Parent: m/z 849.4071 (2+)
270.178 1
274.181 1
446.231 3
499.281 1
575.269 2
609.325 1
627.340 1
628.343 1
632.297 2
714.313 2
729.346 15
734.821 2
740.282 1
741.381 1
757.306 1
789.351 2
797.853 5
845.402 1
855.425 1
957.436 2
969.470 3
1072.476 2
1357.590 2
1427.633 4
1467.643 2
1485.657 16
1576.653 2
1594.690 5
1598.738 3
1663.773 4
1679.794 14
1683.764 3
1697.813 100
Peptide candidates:
1. VIGAGTQNNNPGEGDVR, near certain
Formula: C68H112N24O27; Matched intensity: 78%; Measured neutral mass: 1696.800 Da
Marked peaks: b3 270.178; y2 274.181; y4 446.231; b6 499.281; y5 575.269; b7-18 609.325; b7 627.340; y6 632.297; y7 729.346; y15-17^2+ 734.821; b8 741.381; b9 855.425; y9 957.436; b10 969.470; y13 1357.590; y15-18 1467.643; y15 1485.657; y16 1598.738; precursor 1697.813

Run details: Cleavage enzyme: trypsin.